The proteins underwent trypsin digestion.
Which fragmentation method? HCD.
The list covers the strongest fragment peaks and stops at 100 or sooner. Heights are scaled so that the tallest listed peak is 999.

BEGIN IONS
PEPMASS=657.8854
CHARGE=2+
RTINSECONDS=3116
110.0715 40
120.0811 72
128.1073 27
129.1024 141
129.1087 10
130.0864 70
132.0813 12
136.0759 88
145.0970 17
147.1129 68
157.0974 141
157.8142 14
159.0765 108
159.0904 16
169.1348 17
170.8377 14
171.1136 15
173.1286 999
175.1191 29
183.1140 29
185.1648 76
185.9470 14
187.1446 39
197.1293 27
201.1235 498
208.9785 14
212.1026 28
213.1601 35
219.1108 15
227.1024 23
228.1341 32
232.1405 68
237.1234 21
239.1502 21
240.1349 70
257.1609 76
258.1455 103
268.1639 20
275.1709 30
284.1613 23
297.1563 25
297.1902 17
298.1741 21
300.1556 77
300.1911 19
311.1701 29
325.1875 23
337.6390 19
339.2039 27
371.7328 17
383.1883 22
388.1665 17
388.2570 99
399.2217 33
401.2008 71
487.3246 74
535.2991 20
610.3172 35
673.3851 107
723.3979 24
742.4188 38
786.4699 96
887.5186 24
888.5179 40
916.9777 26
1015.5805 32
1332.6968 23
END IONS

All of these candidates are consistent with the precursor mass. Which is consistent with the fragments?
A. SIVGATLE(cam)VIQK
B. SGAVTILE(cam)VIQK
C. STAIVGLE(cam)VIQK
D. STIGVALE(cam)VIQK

A = SIVGATLE(cam)VIQK. Matched b and y ions stand at 10 for A, 6 for B, 6 for C and 6 for D.

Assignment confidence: probable
Peak identities: 129.10: y1-H2O | 130.09: y1-NH3 | 147.11: y1 | 157.10: VG internal | 173.13: a2 | 183.11: b2-H2O | 185.16: IV-CO internal | 201.12: b2 | 213.16: IV internal | 228.13: VGA internal | 257.16: y2-H2O | 258.15: y2-NH3 | 275.17: y2 | 300.16: LE(cam) internal | 300.19: b3 | 339.20: b4-H2O | 388.26: y3 | 399.22: LE(cam)V internal | 401.20: TLE(cam) internal | 487.32: y4 | 673.39: y5 | 786.47: y6 | 887.52: y7 | 1015.58: y9